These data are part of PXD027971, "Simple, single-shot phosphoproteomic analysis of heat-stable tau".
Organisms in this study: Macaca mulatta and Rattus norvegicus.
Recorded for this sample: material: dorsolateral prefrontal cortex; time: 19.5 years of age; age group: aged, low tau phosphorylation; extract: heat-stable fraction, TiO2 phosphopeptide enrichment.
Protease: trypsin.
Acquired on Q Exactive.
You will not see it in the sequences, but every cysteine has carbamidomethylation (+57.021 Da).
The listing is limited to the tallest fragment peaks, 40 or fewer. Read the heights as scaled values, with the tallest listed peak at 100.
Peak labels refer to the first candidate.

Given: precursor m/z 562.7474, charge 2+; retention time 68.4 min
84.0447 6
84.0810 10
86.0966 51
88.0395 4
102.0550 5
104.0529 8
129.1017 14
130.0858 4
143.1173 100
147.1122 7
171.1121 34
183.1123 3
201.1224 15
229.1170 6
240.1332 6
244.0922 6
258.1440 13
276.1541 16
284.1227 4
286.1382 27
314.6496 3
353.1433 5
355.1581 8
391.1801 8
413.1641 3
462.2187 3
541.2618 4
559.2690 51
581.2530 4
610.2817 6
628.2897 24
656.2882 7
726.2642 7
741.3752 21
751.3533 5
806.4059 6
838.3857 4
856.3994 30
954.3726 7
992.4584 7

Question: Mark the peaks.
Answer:
m/z 147.1122: y1 +K
m/z 276.1541: y2 +E
m/z 391.1801: y3 +D
m/z 462.2187: y4 +A
m/z 559.2690: y5 +P
m/z 726.2642: y6 +S[Phospho]
m/z 954.3726: y8 +DL
m/z 171.1121: b2 +GL
m/z 286.1382: b3 +D
m/z 129.1017: y1-H2O
m/z 130.0858: y1-NH3
m/z 541.2618: y5-H2O
m/z 628.2897: y6-H3PO4
m/z 314.6496: y6-H3PO4++
m/z 741.3752: y7-H3PO4
m/z 856.3994: y8-H3PO4
m/z 751.3533: b8-H3PO4
m/z 143.1173: a2
m/z 258.1440: a3
m/z 201.1224: int. LD-CO
m/z 229.1170: int. LD
m/z 284.1227: int. PAD
m/z 413.1641: int. PADE
m/z 84.0447: imm(E-H2O)
m/z 84.0810: imm(K-NH3)
m/z 86.0966: imm(L/I)
m/z 88.0395: imm(D)
m/z 102.0550: imm(E)

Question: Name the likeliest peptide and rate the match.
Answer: GLDLS[Phospho]PADEK, probability 0.99

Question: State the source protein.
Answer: Neurofilament medium polypeptide (NEFM, F6XT64, Macaca mulatta), residues 836 to 845 (other genes whose proteins hold it: 1).

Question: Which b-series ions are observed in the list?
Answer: b2 and b3.